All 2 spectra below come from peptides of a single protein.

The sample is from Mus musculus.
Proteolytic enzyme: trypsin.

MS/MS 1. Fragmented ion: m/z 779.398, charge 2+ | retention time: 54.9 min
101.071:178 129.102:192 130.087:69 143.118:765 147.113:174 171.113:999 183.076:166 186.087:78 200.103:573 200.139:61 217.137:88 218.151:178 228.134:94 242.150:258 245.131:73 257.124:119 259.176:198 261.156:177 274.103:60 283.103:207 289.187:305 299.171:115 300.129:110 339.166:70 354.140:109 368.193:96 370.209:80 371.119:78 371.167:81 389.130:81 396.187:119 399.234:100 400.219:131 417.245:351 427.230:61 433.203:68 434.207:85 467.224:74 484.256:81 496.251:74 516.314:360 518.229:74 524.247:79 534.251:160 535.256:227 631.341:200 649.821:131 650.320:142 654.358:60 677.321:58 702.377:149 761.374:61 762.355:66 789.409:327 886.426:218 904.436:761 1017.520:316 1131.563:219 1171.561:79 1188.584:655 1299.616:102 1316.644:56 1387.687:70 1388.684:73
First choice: AVAQGNLS[Formyl]SADVQAAK
Probability: 0.90
Assignments:
101.071 178 immonium Q
129.102 192 y1-H2O
130.087 69 y1-NH3
143.118 765 a2
147.113 174 y1
171.113 999 b2
183.076 166 ?
186.087 78 internal-QG
200.103 573 internal-AQ
200.139 61 y2-H2O
217.137 88 ?
218.151 178 y2
228.134 94 internal-NL
242.150 258 b3
245.131 73 ?
257.124 119 internal-AQG
259.176 198 ?
261.156 177 ?
274.103 60 internal-S[Formyl]SA
283.103 207 ?
289.187 305 y3
299.171 115 internal-VAQ
300.129 110 internal-QGN
339.166 70 ?
354.140 109 ?
368.193 96 ?
370.209 80 b4
371.119 78 ?
371.167 81 internal-AQGN
389.130 81 internal-S[Formyl]SAD
396.187 119 ?
399.234 100 y4-H2O
400.219 131 y4-NH3
417.245 351 y4
427.230 61 b5
433.203 68 ?
434.207 85 ?
467.224 74 ?
484.256 81 ?
496.251 74 ?
516.314 360 y5
518.229 74 ?
524.247 79 b6-NH3
534.251 160 ?
535.256 227 ?
631.341 200 y6
649.821 131 y13-H2O++
650.320 142 y13-H2O++ isotope
654.358 60 b7
677.321 58 ?
702.377 149 y7
761.374 61 ?
762.355 66 ?
789.409 327 y8
886.426 218 y9-H2O
904.436 761 y9
1017.520 316 y10
1131.563 219 y11
1171.561 79 y12-NH3
1188.584 655 y12
1299.616 102 y13-NH3
1316.644 56 y13
1387.687 70 y14
1388.684 73 y14 isotope

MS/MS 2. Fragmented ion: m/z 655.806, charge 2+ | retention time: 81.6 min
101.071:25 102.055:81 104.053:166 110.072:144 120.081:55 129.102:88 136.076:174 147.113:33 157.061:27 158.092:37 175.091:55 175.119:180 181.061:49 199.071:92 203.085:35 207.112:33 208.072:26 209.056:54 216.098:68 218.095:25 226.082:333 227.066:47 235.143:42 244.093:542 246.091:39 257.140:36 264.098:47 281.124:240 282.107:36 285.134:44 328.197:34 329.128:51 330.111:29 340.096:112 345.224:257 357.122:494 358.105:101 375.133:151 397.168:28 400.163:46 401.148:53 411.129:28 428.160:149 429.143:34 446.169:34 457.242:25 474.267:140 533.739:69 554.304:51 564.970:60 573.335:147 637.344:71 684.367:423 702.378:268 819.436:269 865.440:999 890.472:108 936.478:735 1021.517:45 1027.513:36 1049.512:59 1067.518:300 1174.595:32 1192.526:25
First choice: ENMAYT[Formyl]VEGIR
Probability: 0.90
Assignments:
101.071 25 ?
102.055 81 a1
104.053 166 immonium M
110.072 144 ?
120.081 55 ?
129.102 88 ?
136.076 174 immonium Y
147.113 33 ?
157.061 27 ?
158.092 37 y1-NH3
175.091 55 internal-MA-CO
175.119 180 y1
181.061 49 ?
199.071 92 ?
203.085 35 internal-MA
207.112 33 ?
208.072 26 ?
209.056 54 ?
216.098 68 a2
218.095 25 internal-NM-CO
226.082 333 b2-H2O
227.066 47 b2-NH3
235.143 42 ?
244.093 542 b2
246.091 39 internal-NM
257.140 36 ?
264.098 47 ?
281.124 240 ?
282.107 36 ?
285.134 44 ?
328.197 34 y3-NH3
329.128 51 ?
330.111 29 ?
340.096 112 ?
345.224 257 y3
357.122 494 b3-H2O
358.105 101 b3-NH3
375.133 151 b3
397.168 28 ?
400.163 46 ?
401.148 53 ?
411.129 28 ?
428.160 149 b4-H2O
429.143 34 b4-NH3
446.169 34 b4
457.242 25 y4-NH3
474.267 140 y4
533.739 69 ?
554.304 51 ?
564.970 60 ?
573.335 147 y5
637.344 71 ?
684.367 423 y6-H2O
702.378 268 y6
819.436 269 ?
865.440 999 y7
890.472 108 ?
936.478 735 y8
1021.517 45 ?
1027.513 36 ?
1049.512 59 y9-H2O
1067.518 300 y9
1174.595 32 ?
1192.526 25 ?

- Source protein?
  Cytochrome b-c1 complex subunit 2, mitochondrial (Uqcrc2, Q9DB77).

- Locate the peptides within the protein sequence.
  ENMAYTVEGIR (117-127), AVAQGNLSSADVQAAK (360-375).

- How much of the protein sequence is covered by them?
  6%, that is 27 of 453 residues.